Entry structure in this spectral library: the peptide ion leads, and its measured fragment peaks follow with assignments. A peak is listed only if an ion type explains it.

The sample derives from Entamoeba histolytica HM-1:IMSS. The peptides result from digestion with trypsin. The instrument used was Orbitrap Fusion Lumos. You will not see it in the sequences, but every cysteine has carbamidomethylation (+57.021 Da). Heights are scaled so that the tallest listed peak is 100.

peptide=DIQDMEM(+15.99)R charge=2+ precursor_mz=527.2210
112.087 = 4 = immonium R-17, 158.092 = 3 = y1-17, 175.119 = 18 = y1, 201.123 = 100 = a2, 229.119 = 15 = b2, 258.157 = 6 = y2-64
322.155 = 7 = y2, 387.197 = 5 = y3-64, 404.161 = 14 = y6-18^2+, 451.197 = 9 = y3, 518.238 = 17 = y4-64, 582.237 = 8 = y4
633.266 = 26 = y5-64, 697.263 = 21 = y5, 761.324 = 34 = y6-64, 808.300 = 7 = y6-17, 825.322 = 19 = y6
Match confidence: 99%

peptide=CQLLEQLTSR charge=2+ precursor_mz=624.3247
133.043 = 32 = a1, 158.092 = 3 = y1-17, 175.119 = 17 = y1, 197.129 = 4 = int. LT-18, 199.181 = 4 = int. LL-28, 215.139 = 5 = int. LT
227.175 = 3 = int. LL, 242.150 = 3 = int. QL, 243.134 = 3 = int. LE, 261.102 = 4 = a2, 262.152 = 5 = y2, 271.086 = 6 = b2-18
272.070 = 16 = b2-17, 289.096 = 81 = b2, 363.199 = 15 = y3, 371.194 = 2 = int. LEQ, 374.186 = 4 = a3, 384.171 = 4 = b3-18
385.153 = 9 = b3-17, 402.181 = 37 = b3, 476.283 = 13 = y4, 515.263 = 4 = b4, 535.304 = 7 = y9-18^2+, 587.312 = 4 = y5-17
604.341 = 30 = y5, 615.320 = 8 = precursor-18^2+, 715.372 = 7 = y6-18, 716.363 = 4 = y6-17, 733.383 = 75 = y6, 828.453 = 3 = y7-18
846.467 = 88 = y7, 941.541 = 3 = y8-18, 942.528 = 3 = y8-17, 959.551 = 100 = y8, 1070.583 = 11 = y9-17, 1087.609 = 5 = y9
Match confidence: 99%

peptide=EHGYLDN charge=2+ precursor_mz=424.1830
102.055 = 4 = a1, 110.071 = 26 = immonium H, 116.034 = 4 = y1-17, 133.061 = 100 = y1, 136.076 = 11 = immonium Y, 230.077 = 12 = y2-18
231.061 = 17 = y2-17, 239.114 = 5 = a2, 248.088 = 10 = y2, 249.098 = 27 = b2-18, 267.108 = 39 = b2, 306.120 = 17 = b3-18
324.130 = 38 = b3, 358.151 = 4 = b6^2+, 459.199 = 17 = a4, 469.183 = 21 = b4-18, 487.193 = 31 = b4, 572.281 = 4 = a5
582.267 = 5 = b5-18, 600.276 = 12 = b5, 697.293 = 9 = b6-18, 715.303 = 8 = b6
Match confidence: 95%

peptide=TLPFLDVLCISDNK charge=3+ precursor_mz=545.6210
183.113 = 3 = int. IS-18, 187.144 = 100 = a2, 201.124 = 5 = int. IS, 203.066 = 4 = int. SD, 215.139 = 20 = b2, 217.133 = 36 = int. PF-28
229.118 = 3 = int. LD, 244.129 = 9 = y2-17, 245.128 = 39 = int. PF, 246.127 = 18 = int. LC-28, 261.156 = 30 = y2, 274.122 = 14 = int. LC
288.653 = 2 = y5^2+, 298.140 = 2 = int. ISD-18, 316.150 = 2 = int. ISD, 328.186 = 3 = int. LDV, 358.212 = 15 = int. LPF, 360.158 = 3 = y6-17^2+
361.154 = 3 = int. CIS, 368.669 = 5 = y6^2+, 376.183 = 14 = y3, 445.204 = 3 = y4-18, 459.259 = 3 = b4, 463.215 = 55 = y4
473.240 = 64 = int. PFLD, 475.254 = 2 = int. FLDV, 476.182 = 3 = int. CISD, 572.306 = 26 = int. PFLDV, 576.298 = 34 = y5, 669.359 = 3 = b6-18
685.389 = 11 = int. PFLDVL, 718.318 = 4 = y6-18, 719.305 = 4 = y6-17, 736.329 = 51 = y6, 758.448 = 3 = a7, 768.430 = 5 = b7-18
786.439 = 4 = b7, 849.412 = 16 = y7, 948.475 = 5 = y8, 1063.514 = 10 = y9, 1176.596 = 10 = y10, 1323.661 = 4 = y11
Match confidence: 99%

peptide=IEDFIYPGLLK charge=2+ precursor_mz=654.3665
136.076 = 25 = immonium Y, 147.113 = 11 = y1, 155.081 = 7 = int. PG, 199.181 = 4 = int. LL-28, 215.139 = 74 = a2, 227.066 = 3 = int. ED-18
227.176 = 2 = int. LL, 233.165 = 6 = int. FI-28, 235.108 = 10 = int. DF-28, 243.134 = 43 = b2, 245.077 = 10 = int. ED, 249.160 = 6 = int. IY-28
260.197 = 10 = y2, 261.160 = 3 = int. FI, 263.103 = 13 = int. DF, 268.166 = 24 = int. PGL, 277.155 = 5 = int. IY, 318.145 = 4 = int. YPG
358.161 = 36 = b3, 373.281 = 4 = y3, 374.134 = 3 = int. EDF-18, 376.187 = 13 = int. DFI, 381.249 = 14 = int. PGLL, 392.146 = 11 = int. EDF
430.303 = 5 = y4, 431.229 = 7 = int. IYPG, 477.235 = 10 = a4, 487.218 = 3 = b4-18, 505.224 = 6 = b4, 527.355 = 100 = y5
539.251 = 4 = int. DFIY, 690.418 = 52 = y6, 803.501 = 19 = y7, 950.571 = 13 = y8, 1065.597 = 36 = y9, 1176.628 = 3 = y10-18
1194.640 = 12 = y10
Match confidence: 99%

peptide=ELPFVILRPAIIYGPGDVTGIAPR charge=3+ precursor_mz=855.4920
199.181 = 34 = int. IL-28, 215.139 = 81 = a2, 217.134 = 49 = int. PF-28, 225.123 = 8 = b2-18, 227.176 = 48 = int. IL, 243.134 = 27 = b2
245.128 = 51 = int. PF, 255.145 = 12 = y2-17, 270.108 = 22 = int. PGD, 272.172 = 15 = y2, 282.182 = 8 = int. PAI, 322.175 = 5 = b3-18
326.182 = 5 = y3-17, 327.130 = 16 = int. GPGD, 340.187 = 7 = b3, 343.209 = 30 = y3, 344.194 = 28 = int. PFV, 369.177 = 9 = int. PGDV
456.295 = 7 = y4, 457.282 = 10 = int. LPFV, 491.770 = 69 = y10^2+, 513.314 = 37 = y5, 520.281 = 19 = y11^2+, 568.314 = 6 = b5-18
586.320 = 5 = b5, 601.815 = 5 = y12^2+, 614.362 = 82 = y6, 713.429 = 51 = y7, 726.465 = 16 = int. PFVILR, 828.456 = 27 = y8
876.990 = 18 = y17^2+, 885.474 = 40 = y9, 933.533 = 25 = y18^2+, 940.597 = 6 = a8, 950.579 = 5 = b8-18, 968.594 = 14 = b8
982.531 = 96 = y10, 990.075 = 59 = y19^2+, 1039.545 = 100 = y11, 1113.145 = 30 = y21^2+, 1161.669 = 66 = y22^2+, 1202.618 = 55 = y12
1231.756 = 11 = b11-18, 1249.764 = 15 = b11, 1250.767 = 17 = b11 isotope, 1315.694 = 12 = y13, 1334.861 = 12 = a12, 1344.834 = 7 = b12-18
1362.851 = 22 = b12, 1497.916 = 6 = a13, 1525.912 = 9 = b13, 1526.925 = 10 = b13 isotope, 1582.933 = 15 = b14, 1583.931 = 19 = b14 isotope
1596.873 = 10 = y16
Match confidence: 99%